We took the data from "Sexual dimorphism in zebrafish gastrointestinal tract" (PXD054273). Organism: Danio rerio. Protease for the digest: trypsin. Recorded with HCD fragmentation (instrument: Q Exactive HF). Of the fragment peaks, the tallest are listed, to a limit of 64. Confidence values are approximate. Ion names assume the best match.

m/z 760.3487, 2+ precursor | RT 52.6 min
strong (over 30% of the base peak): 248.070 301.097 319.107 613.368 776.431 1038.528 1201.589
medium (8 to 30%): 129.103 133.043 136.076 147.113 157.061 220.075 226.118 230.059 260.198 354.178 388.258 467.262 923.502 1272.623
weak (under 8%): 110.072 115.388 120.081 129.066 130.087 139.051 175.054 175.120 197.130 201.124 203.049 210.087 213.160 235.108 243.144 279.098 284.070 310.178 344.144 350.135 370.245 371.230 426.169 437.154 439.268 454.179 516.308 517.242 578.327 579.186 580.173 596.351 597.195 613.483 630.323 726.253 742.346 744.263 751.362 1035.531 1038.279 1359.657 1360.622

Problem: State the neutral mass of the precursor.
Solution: Neutral mass: 1518.683 Da; formula: (m/z − 1.00728) × 2.

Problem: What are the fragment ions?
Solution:
  147.113 y1
  260.198 y2
  388.258 y3
  516.308 y4
  613.368 y5
  776.431 y6
  923.502 y7
  1038.528 y8
  1201.589 y9
  1272.623 y10
  1359.657 y11
  248.070 b2
  319.107 b3
  597.195 b5
  744.263 b6
  129.103 y1-H2O
  130.087 y1-NH3
  370.245 y3-H2O
  371.230 y3-NH3
  230.059 b2-H2O
  301.097 b3-H2O
  579.186 b5-H2O
  726.253 b6-H2O
  133.043 a1
  220.075 a2
  226.118 internal-PQ
  235.108 internal-AY
  279.098 internal-YD
  350.135 internal-AYD
  354.178 internal-PQQ
  426.169 internal-YDF
  467.262 internal-PQQI
  517.242 internal-YPQQ
  120.081 F immonium
  136.076 Y immonium

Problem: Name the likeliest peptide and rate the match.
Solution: C[Carbamidomethyl]SAYDFYPQQIK
Match probability: 0.99